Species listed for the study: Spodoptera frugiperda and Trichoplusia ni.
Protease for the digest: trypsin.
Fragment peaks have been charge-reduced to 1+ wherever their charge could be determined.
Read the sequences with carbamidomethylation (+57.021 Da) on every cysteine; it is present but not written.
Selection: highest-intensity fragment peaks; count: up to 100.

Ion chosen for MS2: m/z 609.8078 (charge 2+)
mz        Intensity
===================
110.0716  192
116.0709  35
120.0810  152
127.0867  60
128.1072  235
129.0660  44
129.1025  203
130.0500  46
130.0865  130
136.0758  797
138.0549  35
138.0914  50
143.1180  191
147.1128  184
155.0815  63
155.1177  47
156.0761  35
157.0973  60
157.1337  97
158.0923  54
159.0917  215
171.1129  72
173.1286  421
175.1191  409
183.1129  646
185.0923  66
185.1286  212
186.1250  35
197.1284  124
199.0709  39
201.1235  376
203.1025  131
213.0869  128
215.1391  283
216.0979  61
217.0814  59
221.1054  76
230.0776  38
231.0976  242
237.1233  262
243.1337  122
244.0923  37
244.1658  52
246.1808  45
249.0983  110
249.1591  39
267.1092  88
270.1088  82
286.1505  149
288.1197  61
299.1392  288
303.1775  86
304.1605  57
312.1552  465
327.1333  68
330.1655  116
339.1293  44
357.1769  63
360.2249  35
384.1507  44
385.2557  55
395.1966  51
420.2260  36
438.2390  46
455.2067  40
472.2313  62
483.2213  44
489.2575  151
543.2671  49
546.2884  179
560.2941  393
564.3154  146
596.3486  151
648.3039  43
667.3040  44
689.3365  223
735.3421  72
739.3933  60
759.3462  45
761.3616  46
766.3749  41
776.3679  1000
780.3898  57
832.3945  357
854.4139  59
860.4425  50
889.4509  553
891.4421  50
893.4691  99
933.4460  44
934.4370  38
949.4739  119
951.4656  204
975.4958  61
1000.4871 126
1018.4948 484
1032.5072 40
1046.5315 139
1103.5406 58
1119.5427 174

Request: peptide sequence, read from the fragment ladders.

The precursor ion (m/z 609.8078, charge 2+) has a neutral mass of 1217.601 Da.

From the C-terminus, the y series, with water plus one proton (19.018) as its origin:
y1 175.1191: +156.1013 = R
y2 303.1775: +128.0584 = Q
y3 489.2575: +186.0800 = W
y4 560.2941: +71.0366 = A
y5 689.3365: +129.0424 = E
y6 776.3679: +87.0314 = S
y7 889.4509: +113.0830 = L/I
y8 1018.4948: +129.0439 = E
y9 1119.5427: +101.0479 = T
From the final y ion to the whole peptide (MH+): 99.07 = V

b ladder (N-terminus first), start = proton (1.007):
b2 201.1235: +200.1162 = possibly L/I + S, or T + V
b3 330.1655: +129.0420 = E

Peptide matched to the spectrum: VTEISEAWQR, computed mass 1217.604 Da. Caveat: nothing in these steps tells L from I.

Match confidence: 99%
Interpreted peaks: 175.1191 -> y1, 303.1775 -> y2, 489.2575 -> y3, 560.2941 -> y4, 689.3365 -> y5, 776.3679 -> y6, 889.4509 -> y7, 1018.4948 -> y8, 1119.5427 -> y9, 201.1235 -> b2, 330.1655 -> b3, 158.0923 -> y1-NH3, 286.1505 -> y2-NH3, 472.2313 -> y3-NH3, 543.2671 -> y4-NH3, 759.3462 -> y6-NH3, 1000.4871 -> y8-H2O, 183.1129 -> b2-H2O, 312.1552 -> b3-H2O, 173.1286 -> a2, 199.0709 -> int. SE-H2O, 203.1025 -> int. TE-CO, 213.0869 -> int. TE-H2O, 215.1391 -> int. EI-CO, 217.0814 -> int. SE, 231.0976 -> int. TE, 243.1337 -> int. EI, 270.1088 -> int. SEA-H2O, 288.1197 -> int. SEA, 159.0917 -> imm. W